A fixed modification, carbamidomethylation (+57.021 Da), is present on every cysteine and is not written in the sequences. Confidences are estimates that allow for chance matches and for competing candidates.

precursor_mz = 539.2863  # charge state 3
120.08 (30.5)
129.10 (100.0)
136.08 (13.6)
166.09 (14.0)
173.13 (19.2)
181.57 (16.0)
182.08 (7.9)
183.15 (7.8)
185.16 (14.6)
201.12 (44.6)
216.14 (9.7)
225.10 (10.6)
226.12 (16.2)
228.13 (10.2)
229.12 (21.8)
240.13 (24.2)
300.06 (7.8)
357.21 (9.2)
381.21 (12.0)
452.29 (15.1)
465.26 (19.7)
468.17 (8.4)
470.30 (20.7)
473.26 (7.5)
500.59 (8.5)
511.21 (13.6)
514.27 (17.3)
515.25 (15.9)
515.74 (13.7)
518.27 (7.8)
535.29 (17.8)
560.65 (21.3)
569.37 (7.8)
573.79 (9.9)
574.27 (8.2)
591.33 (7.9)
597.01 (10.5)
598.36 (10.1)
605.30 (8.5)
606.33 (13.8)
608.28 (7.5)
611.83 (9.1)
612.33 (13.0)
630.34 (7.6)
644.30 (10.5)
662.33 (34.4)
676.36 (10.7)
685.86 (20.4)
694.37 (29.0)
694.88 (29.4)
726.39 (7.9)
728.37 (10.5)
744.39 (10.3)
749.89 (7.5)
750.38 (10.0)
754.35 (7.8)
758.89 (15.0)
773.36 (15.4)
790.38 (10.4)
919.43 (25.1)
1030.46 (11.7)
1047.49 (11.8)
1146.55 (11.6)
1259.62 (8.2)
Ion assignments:
ion	m/z
y1	166.09
y3	381.21
y4	518.27
y5	605.30
y6	662.33
y7	790.38
y8	919.43
y9	1047.49
y10	1146.55
y10(2+)	573.79
y11	1259.62
y12(2+)	694.37
y13(2+)	758.89
b2	229.12
b3	357.21
b4	470.30
b5	569.37
y6-H2O	644.30
y7-NH3	773.36
y9-NH3	1030.46
y9-H2O(2+)	515.25
y9-NH3(2+)	515.74
y12-NH3(2+)	685.86
y13-H2O(2+)	749.89
y13-NH3(2+)	750.38
b4-H2O	452.29
a2	201.12
SK internal	216.14
SH internal	225.10
VQ internal	228.13
F immonium	120.08
y12(2+) 13C	694.88
Possible identities:
1) VEKLVQEQGSHSKF: 99%
Elemental formula: C71H114N20O23; Calculated monoisotopic mass: 1614.8366 Da; Precursor error: +0.3 ppm; Bond coverage: 12 of 13; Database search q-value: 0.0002; Protein match: Myosin-10 (MYH10, P35580); Residues: 550-563; Measured neutral mass: 1614.837 Da

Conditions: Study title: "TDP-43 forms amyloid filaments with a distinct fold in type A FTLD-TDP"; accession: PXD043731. Derived from Homo sapiens. Proteolysis was carried out with chymotrypsin. Spectra were recorded on Orbitrap Eclipse using HCD fragmentation.